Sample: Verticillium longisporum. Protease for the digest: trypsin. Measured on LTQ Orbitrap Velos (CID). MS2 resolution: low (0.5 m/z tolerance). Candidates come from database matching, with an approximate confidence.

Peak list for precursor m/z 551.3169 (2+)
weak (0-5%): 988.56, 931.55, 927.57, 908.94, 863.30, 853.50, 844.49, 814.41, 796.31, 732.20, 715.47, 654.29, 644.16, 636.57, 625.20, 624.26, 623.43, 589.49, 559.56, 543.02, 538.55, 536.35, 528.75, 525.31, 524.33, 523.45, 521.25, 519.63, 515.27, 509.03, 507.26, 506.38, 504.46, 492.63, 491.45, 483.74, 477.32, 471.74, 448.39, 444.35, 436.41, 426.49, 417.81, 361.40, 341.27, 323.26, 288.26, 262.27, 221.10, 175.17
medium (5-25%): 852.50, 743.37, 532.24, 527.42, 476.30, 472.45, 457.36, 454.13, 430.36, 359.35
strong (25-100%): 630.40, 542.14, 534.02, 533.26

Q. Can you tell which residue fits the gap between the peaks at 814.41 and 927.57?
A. A residue mass of 113.08, that of leucine or isoleucine (L/I), matches the observed gap of 113.16.

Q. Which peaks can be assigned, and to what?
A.
* 175.17 = y1
* 288.26 = y2
* 359.35 = y3 or b4
* 430.36 = y4
* 454.13 = b5-H2O
* 472.45 = b5
* 525.31 = b6-H2O
* 542.14 = parent-H2O(2+)
* 630.40 = y6
* 654.29 = b7-H2O
* 743.37 = b8 or y7
* 814.41 = b9
* 844.49 = y8
* 927.57 = b10
* 931.55 = y9
* 988.56 = y10

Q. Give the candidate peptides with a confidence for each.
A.
- IGSTIAEAAIR: 99%

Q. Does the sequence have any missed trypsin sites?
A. Zero missed sites.

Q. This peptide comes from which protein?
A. Uncharacterized protein (BN1723_004039, A0A0G4MJF6), residues 599 to 609 (shared; other genes: 1).